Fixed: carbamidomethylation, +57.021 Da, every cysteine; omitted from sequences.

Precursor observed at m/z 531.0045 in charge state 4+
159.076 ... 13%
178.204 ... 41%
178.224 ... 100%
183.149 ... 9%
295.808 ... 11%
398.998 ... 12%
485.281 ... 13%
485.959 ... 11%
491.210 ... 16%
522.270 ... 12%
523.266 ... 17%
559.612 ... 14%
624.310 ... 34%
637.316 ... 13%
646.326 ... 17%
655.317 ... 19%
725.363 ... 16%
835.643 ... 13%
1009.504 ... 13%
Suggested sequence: THHDMFTK(+114.04)GQVTTGQYR (0.90)
Modifications: a diglycine remnant of ubiquitin on K8
Error: +1.5 ppm
Bonds covered: 4 of 16
Measured neutral mass: 2119.989 Da
Residues the ladder does not order: T1-K8, G9-V11, G14-R17
Peak labels:
* 523.266 = y4
* 624.310 = y5
* 725.363 = y6
* 1009.504 = y9

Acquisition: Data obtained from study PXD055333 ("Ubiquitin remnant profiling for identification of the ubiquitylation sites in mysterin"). The sample was sourced from Homo sapiens. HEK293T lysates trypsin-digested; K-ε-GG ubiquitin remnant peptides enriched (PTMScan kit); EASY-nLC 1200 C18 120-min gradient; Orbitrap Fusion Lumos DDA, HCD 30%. Recorded for this sample: strain: HEK293T; material: cells; genotype: mysterin RING finger and ATPase mutant (H4014N/K2426A/K2775A) overexpression; extract: K-ε-GG ubiquitin remnant peptide enrichment. Peptides were generated by digestion with trypsin. Tandem mass spectra were obtained on Orbitrap Fusion Lumos by means of HCD fragmentation.